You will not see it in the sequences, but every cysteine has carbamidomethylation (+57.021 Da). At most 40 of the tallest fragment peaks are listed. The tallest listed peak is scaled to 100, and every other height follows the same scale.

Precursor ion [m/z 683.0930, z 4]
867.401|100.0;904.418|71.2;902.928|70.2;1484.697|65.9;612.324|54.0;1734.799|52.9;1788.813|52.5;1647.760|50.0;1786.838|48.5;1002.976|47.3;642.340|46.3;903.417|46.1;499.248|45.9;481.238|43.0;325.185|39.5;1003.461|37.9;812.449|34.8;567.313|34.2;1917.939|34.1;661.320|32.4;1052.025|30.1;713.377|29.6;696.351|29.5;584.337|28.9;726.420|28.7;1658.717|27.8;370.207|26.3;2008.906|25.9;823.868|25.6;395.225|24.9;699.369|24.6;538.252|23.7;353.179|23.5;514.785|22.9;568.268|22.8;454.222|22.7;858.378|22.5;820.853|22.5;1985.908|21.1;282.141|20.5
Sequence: ELGAQLLSLASYEEEHFVAHMLNK, probability 90%
PTMs: none
Calculated monoisotopic mass: 2728.3531 Da
Share of listed intensity explained: 45%
Backbone bonds with an ion: 9 of 23
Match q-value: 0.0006
Protein match: C-type mannose receptor 2 (Mrc2, Q64449)
Position in protein: 705-728
Taxon: Mus musculus
Identified fragments: y14 2+ 867.401, y15 2+ 902.928, b6 612.324, y15-H2O 1786.838, y17 2+ 1002.976, y5 642.340, b5 499.248, b5-H2O 481.238, b8 812.449, b17 1917.939, y6 713.377, y6-NH3 696.351, a6 584.337, int. LGAQ 370.207, b4-H2O 353.179, b3-H2O 282.141

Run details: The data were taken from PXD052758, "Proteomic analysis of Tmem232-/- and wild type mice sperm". The biological source of the sample is Mus musculus. Cleaved with trypsin. Instrument of acquisition: timsTOF Pro. Fragment m/z values are singly charged equivalents where a charge could be assigned, and as recorded otherwise.